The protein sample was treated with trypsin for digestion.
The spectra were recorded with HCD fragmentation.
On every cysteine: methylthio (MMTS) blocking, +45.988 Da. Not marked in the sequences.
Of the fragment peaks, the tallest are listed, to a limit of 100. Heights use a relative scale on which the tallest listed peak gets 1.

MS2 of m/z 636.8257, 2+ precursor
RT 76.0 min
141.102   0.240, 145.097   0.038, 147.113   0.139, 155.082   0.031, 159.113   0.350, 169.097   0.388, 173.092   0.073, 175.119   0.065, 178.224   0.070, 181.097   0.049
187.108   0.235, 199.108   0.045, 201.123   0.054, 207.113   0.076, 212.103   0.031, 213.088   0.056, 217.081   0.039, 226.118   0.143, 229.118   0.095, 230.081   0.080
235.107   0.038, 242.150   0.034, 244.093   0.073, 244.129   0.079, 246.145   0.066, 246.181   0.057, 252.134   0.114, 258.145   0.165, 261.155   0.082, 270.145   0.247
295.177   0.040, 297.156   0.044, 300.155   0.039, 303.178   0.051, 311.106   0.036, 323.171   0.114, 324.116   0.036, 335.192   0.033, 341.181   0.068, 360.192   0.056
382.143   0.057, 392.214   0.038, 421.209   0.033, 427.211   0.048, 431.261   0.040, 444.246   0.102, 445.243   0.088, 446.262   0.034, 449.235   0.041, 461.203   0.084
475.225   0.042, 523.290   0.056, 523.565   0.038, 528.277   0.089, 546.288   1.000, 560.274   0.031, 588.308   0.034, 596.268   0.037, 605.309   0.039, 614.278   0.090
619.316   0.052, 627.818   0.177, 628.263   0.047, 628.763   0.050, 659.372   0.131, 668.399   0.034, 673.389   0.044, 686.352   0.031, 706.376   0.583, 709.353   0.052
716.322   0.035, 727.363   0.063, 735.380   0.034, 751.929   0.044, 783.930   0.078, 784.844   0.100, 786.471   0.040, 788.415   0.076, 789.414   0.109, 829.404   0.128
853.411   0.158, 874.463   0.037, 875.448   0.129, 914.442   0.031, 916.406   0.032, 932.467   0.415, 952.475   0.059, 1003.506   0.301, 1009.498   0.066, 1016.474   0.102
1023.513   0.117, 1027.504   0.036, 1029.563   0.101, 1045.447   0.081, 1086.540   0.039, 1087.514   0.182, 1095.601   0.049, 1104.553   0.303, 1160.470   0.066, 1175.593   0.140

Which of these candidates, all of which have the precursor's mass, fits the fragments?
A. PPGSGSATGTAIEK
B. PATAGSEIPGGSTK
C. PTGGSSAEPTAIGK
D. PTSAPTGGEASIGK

B, peptide PATAGSEIPGGSTK. Tally of matched b and y ions: 4 for A, 17 for B, 4 for C and 4 for D.

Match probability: 99%
Fragment assignments: 141.102 -> a2, 145.097 -> internal-AT-CO, 147.113 -> y1, 155.082 -> internal-PG, 169.097 -> b2, 173.092 -> internal-AT, 212.103 -> internal-PGG, 217.081 -> internal-SE, 226.118 -> internal-ATA-H2O, 242.150 -> a3, 244.129 -> internal-ATA, 252.134 -> b3-H2O, 270.145 -> b3, 323.171 -> b4-H2O, 335.192 -> y3, 341.181 -> b4, 392.214 -> y4, 449.235 -> y5, 528.277 -> y6-H2O, 546.288 -> y6, 596.268 -> b7-H2O, 614.278 -> b7, 627.818 -> prec-H2O++, 659.372 -> y7, 709.353 -> b8-H2O, 727.363 -> b8, 788.415 -> y8, 875.448 -> y9, 932.467 -> y10, 1003.506 -> y11, 1086.540 -> y12-H2O, 1104.553 -> y12, 1175.593 -> y13